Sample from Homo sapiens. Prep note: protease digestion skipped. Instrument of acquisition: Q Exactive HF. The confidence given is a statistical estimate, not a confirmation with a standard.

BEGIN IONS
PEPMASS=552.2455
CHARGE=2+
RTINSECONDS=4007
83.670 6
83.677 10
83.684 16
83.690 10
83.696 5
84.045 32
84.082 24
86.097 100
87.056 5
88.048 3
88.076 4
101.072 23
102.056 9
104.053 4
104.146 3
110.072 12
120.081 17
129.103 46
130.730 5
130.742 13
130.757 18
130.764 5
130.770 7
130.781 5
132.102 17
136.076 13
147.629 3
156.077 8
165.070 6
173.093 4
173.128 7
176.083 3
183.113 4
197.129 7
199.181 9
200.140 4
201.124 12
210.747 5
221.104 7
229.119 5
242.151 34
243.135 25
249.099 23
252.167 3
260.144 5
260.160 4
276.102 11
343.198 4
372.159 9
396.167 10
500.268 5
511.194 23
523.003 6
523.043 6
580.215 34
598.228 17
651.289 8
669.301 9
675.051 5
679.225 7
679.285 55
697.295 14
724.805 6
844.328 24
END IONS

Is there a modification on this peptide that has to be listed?
Yes, the peptide bears cyclisation to pyroglutamate on the N-terminus and oxidation on M7.

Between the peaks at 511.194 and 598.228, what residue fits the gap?
Taking the difference yields 87.034, in agreement with serine (S), residue mass 87.032.

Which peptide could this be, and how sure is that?
[-17.0265]-QHFDSVM[+15.9949]QL (almost certain)

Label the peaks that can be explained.
y1 132.10
y2 260.16
b2 249.10
b3 396.17
b4 511.19
b5 598.23
b6 697.30
b7 844.33
y2-H2O 242.15
y2-NH3 243.14
y3-CH4SO 343.20
b5-H2O 580.22
b6-H2O 679.29
a1 84.05
a2 221.10
a6 669.30
int(M[+15.9949]Q) 276.10
imm L/I 86.10
imm Q 101.07
imm M 104.05
imm H 110.07
imm F 120.08